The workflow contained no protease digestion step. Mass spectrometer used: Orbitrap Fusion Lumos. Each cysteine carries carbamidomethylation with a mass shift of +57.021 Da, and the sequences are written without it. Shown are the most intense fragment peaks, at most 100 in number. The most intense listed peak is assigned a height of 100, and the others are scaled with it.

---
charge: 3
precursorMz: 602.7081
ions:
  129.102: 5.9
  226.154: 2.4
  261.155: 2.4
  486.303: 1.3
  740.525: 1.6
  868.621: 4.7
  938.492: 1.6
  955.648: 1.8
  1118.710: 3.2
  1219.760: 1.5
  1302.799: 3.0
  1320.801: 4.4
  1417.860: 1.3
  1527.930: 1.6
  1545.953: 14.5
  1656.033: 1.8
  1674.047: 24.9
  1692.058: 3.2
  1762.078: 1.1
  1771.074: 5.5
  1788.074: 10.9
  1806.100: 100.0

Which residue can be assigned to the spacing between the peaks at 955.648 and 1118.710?
Measured gap 163.062 versus residue mass 163.063: a match to tyrosine (Y).

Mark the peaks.
y2 261.155, y4 486.303, b6 740.525, b7 868.621, y8 938.492, b8 955.648, b9 1118.710, b10 1219.760, b11-H2O 1302.799, b11 1320.801, b12 1417.860, b13-H2O 1527.930, b13 1545.953, b14-H2O 1656.033, b14 1674.047, precursor 1806.100

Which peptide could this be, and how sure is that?
AKKRKKKSYTTPKKN
Posterior probability: 0.99

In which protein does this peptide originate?
Ubiquitin-ribosomal protein eS31 fusion protein (RPS27A, P62979, Homo sapiens), residues 77 to 91.